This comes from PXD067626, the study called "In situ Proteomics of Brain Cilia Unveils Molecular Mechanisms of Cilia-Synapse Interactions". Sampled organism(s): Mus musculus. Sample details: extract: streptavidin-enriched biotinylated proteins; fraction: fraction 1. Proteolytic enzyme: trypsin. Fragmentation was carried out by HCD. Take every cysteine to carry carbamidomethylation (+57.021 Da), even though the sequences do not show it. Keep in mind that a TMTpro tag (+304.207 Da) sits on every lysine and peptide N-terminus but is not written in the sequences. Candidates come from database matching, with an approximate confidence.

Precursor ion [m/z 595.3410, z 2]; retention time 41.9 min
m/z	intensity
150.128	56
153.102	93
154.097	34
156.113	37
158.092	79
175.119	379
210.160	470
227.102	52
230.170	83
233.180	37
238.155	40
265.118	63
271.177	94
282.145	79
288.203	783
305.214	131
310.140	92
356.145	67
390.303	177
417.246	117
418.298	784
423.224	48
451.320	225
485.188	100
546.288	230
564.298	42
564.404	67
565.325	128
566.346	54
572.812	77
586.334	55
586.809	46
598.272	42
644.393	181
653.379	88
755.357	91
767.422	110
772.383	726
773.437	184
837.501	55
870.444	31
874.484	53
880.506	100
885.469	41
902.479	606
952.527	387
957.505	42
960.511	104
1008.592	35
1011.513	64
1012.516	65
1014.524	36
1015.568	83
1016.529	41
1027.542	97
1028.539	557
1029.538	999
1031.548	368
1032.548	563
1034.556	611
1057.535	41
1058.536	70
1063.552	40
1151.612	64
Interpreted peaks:
m/z 175.119: y1 +R
m/z 288.203: y2 +I
m/z 417.246: y3 +E
m/z 546.288: y4 +E
m/z 772.383: y6 +PE
m/z 418.298: b1 +I
m/z 644.393: b3 +PE
m/z 773.437: b4 +E
m/z 902.479: b5 +E
m/z 1015.568: b6 +I
m/z 158.092: y1-NH3
m/z 271.177: y2-NH3
m/z 755.357: y6-NH3
m/z 390.303: a1
m/z 874.484: a5
m/z 586.334: precursor-H2O^2
m/z 227.102: internal PE
m/z 356.145: internal PEE
m/z 485.188: internal PEEE
m/z 598.272: internal PEEEI
m/z 305.214: whole tag
Interpretation: IPEEEIR, probability 0.95
Modifications: only the fixed ones; Monoisotopic mass: 1188.6675 Da; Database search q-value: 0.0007; Precursor neutral mass: 1188.667 Da